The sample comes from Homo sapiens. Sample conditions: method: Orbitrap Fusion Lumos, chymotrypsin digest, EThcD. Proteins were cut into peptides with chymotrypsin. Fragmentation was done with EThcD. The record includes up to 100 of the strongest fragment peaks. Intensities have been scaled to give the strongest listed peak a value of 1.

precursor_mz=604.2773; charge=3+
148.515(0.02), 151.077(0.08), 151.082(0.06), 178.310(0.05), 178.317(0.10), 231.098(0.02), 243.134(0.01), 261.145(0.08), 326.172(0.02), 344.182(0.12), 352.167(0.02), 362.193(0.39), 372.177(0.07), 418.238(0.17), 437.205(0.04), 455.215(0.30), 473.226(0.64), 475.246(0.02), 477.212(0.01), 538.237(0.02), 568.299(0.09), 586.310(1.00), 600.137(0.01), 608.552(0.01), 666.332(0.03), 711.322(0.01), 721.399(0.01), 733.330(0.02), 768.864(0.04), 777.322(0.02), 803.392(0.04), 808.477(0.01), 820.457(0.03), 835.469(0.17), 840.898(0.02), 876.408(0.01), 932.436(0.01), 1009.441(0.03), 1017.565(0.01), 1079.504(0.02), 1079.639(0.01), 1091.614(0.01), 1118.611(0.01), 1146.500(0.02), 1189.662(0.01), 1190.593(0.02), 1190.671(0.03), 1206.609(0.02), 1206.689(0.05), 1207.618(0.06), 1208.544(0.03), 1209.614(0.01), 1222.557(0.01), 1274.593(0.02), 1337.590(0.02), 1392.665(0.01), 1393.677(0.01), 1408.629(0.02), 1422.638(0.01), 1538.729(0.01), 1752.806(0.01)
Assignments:
  475.246 z4
  733.330 z6 +EE
  1009.441 z8 +EF
  1146.500 z9 +H
  1274.593 z10 +K
  711.322 z11++ +M[+15.9949]
  538.237 c4
  666.332 c5 +K
  803.392 c6 +H
  932.436 c7 +E
  1079.504 c8 +F
  1208.544 c9 +E
  1337.590 c10 +E
  1408.629 c11 +A
  768.864 c12++ +K
  1422.638 z11+H
Candidate: IMEM[+15.9949]KHEFEEAKSW, probability 85% / IM[+15.9949]EMKHEFEEAKSW, probability 5%
Modified residues: oxidation on M4; Molecular formula: C80H119N19O25S2; Theoretical neutral mass: 1809.8066 Da; Precursor mass error: +1.9 ppm; Protein: Mannosyl-oligosaccharide 1,2-alpha-mannosidase IA (MAN1A1, P33908); Organism: Homo sapiens; Neutral mass: 1809.810 Da; Stretches of unproven order: I1-E3, S13-W14